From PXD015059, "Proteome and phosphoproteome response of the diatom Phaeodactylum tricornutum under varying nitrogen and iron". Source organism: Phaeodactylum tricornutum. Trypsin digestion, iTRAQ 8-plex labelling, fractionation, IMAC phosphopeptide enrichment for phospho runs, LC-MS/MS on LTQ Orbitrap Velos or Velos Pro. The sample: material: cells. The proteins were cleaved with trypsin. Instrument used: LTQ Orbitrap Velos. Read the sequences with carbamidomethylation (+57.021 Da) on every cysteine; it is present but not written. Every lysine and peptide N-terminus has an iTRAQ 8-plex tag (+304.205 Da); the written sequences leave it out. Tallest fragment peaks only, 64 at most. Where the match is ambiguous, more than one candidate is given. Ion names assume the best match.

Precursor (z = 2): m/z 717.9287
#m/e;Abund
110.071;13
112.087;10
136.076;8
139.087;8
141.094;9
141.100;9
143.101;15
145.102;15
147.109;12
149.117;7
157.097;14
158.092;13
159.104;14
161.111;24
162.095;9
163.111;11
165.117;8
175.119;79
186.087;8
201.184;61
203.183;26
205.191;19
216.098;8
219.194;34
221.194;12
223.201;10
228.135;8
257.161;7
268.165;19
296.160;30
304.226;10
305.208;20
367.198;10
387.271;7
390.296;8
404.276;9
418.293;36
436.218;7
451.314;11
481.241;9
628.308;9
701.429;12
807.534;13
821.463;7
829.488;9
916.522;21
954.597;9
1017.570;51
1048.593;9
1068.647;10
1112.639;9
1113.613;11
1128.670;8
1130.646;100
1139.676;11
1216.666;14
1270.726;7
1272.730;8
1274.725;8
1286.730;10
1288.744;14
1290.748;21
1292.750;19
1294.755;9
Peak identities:
mz,ion
175.119,y1 +R
387.271,y3 +LV
701.429,y6 +SLN
829.488,y7 +Q
916.522,y8 +S
1017.570,y9 +T
418.293,b1 +L
821.463,b5
1048.593,b7 +LN
158.092,y1-NH3
257.161,y2-NH3
112.087,Imm-R-NH3
Candidate peptides: {"LTSQSLNLVR": 0.99}
Modifications: only the fixed ones | Molecular formula: C55[13C]7H111N18[15N]O19 | Precursor mass error: -5.6 ppm | Share of listed intensity explained: 25% | Bond coverage: 7 of 9 | Observed mass: 1433.843 Da | Order not fixed by the main ion series: L6-N7, L8-V9